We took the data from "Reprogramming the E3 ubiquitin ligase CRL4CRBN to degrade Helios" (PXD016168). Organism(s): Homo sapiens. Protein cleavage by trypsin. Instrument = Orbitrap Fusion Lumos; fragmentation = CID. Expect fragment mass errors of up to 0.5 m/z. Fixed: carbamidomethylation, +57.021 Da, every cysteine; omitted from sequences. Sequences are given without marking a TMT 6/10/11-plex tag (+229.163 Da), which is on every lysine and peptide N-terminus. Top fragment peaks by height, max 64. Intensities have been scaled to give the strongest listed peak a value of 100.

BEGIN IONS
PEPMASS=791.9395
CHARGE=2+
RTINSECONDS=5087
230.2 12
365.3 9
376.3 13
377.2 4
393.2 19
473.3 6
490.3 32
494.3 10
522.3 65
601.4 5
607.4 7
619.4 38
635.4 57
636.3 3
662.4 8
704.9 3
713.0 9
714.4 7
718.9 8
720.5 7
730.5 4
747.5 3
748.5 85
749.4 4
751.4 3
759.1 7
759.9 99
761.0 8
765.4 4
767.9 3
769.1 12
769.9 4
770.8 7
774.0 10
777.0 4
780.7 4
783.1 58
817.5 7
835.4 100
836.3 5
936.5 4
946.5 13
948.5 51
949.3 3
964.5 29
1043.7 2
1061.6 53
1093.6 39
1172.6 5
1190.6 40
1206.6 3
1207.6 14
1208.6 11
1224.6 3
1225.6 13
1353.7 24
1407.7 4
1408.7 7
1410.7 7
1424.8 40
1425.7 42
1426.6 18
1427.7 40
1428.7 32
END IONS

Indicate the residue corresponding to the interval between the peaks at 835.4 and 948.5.
They sit 113.1 apart, and that matches leucine or isoleucine (L/I) (residue mass 113.1).

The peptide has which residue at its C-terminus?
The residue is lysine (K).

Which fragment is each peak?
m/z 376.3: y1 +K
m/z 490.3: y2 +N
m/z 619.4: y3 +E
m/z 835.4: y5 +SE
m/z 948.5: y6 +L
m/z 1061.6: y7 +L
m/z 1190.6: y8 +E
m/z 393.2: b1 +Y
m/z 522.3: b2 +E
m/z 635.4: b3 +L
m/z 964.5: b6 +LSE
m/z 1093.6: b7 +E
m/z 1207.6: b8 +N
m/z 473.3: y2-NH3
m/z 601.4: y3-H2O
m/z 1043.7: y7-H2O
m/z 1172.6: y8-H2O
m/z 946.5: b6-H2O
m/z 365.3: a1
m/z 494.3: a2
m/z 607.4: a3
m/z 720.5: a4
m/z 936.5: a6
m/z 748.5: y4 or b4
m/z 783.1: parent-H2O²⁺
m/z 377.2: y1 13C
m/z 636.3: b3 13C
m/z 836.3: y5 13C
m/z 1208.6: b8 13C

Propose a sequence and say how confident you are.
YELLSEENK (prob. 0.99)

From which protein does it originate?
Bromodomain adjacent to zinc finger domain protein 1A (BAZ1A, Q9NRL2), residues 1015 to 1023.